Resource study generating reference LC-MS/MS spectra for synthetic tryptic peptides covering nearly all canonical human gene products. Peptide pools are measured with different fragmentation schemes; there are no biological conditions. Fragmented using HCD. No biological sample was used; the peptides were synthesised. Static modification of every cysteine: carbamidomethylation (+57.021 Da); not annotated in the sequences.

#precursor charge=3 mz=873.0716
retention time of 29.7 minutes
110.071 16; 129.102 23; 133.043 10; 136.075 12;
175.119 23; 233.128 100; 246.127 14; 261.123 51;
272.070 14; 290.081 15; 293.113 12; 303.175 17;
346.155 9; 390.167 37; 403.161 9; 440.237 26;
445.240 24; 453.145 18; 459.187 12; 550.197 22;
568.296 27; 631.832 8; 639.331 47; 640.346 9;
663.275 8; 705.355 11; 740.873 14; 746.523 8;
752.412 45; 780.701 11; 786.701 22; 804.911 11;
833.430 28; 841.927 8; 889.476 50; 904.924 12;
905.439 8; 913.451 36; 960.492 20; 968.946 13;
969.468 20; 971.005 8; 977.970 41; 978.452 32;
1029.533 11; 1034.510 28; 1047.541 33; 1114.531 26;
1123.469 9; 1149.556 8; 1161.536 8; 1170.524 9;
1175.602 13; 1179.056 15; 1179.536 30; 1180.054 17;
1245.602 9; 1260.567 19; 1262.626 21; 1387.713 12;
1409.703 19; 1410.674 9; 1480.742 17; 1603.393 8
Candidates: {"PYECIECGKAFSQSAHLAQHQR": 0.99}
Modifications: only the fixed ones
Monoisotopic mass: 2616.1962 Da
Matched intensity: 76%
Observed mass: 2616.193 Da
Annotation:
| m/z | ion |
|---|---|
| 175.119 | y1 |
| 303.175 | y2 |
| 440.237 | y3 |
| 568.296 | y4 |
| 639.331 | y5 |
| 752.412 | y6 |
| 889.476 | y7 |
| 445.240 | y7^2+ |
| 1047.541 | y9 |
| 1175.602 | y10 |
| 1262.626 | y11 |
| 1409.703 | y12 |
| 705.355 | y12^2+ |
| 1480.742 | y13 |
| 740.873 | y13^2+ |
| 804.911 | y14^2+ |
| 833.430 | y15^2+ |
| 913.451 | y16^2+ |
| 977.970 | y17^2+ |
| 1034.510 | y18^2+ |
| 1114.531 | y19^2+ |
| 1179.056 | y20^2+ |
| 1260.567 | y21^2+ |
| 261.123 | b2 |
| 390.167 | b3 |
| 550.197 | b4 |
| 663.275 | b5 |
| 1029.533 | y9-H2O |
| 1245.602 | y11-NH3 |
| 904.924 | y16-NH3^2+ |
| 969.468 | y17-NH3^2+ |
| 1170.524 | y20-NH3^2+ |
| 233.128 | a2 |
| 272.070 | internal EC-H2O |
| 290.081 | internal EC |
| 293.113 | internal YE |
| 346.155 | internal CGK |
| 453.145 | internal YEC |
| 110.071 | immonium H |
| 133.043 | immonium C(cam) |
| 136.075 | immonium Y |